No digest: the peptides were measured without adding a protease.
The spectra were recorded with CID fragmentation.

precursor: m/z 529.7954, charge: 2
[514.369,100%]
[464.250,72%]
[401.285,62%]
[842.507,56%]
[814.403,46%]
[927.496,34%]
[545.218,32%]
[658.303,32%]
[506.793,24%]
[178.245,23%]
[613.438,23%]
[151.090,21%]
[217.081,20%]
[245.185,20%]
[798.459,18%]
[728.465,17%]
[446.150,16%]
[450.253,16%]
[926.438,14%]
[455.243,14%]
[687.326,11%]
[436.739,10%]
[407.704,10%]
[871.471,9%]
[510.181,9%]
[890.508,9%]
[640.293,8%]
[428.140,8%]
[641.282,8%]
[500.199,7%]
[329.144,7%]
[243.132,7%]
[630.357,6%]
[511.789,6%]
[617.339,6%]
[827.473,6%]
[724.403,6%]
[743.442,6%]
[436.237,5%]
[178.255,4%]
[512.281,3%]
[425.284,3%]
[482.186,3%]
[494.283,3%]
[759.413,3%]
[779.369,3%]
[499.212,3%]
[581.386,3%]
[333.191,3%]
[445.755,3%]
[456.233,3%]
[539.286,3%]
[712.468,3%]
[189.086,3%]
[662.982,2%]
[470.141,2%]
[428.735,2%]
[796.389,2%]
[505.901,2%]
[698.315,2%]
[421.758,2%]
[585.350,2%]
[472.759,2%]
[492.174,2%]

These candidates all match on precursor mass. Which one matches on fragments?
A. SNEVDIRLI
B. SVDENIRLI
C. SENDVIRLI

Candidate C.

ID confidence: 0.99
Marked peaks:
m/z 245.185: y2 +LI
m/z 401.285: y3 +R
m/z 514.369: y4 +I
m/z 613.438: y5 +V
m/z 728.465: y6 +D
m/z 842.507: y7 +N
m/z 421.758: y7^2
m/z 217.081: b2 +SE
m/z 446.150: b4 +ND
m/z 545.218: b5 +V
m/z 658.303: b6 +I
m/z 814.403: b7 +R
m/z 407.704: b7^2
m/z 464.250: b8^2 +L
m/z 428.140: b4-H2O
m/z 640.293: b6-H2O
m/z 641.282: b6-NH3
m/z 796.389: b7-H2O
m/z 455.243: b8-H2O^2
m/z 189.086: a2
m/z 329.144: internal-NDV
Further peaks fit a co-eluting peptide: APFLRNVEL [z=2] - b5 585.350, y5 630.357, y6 743.442, b7 798.459, y7 890.508, b8 927.496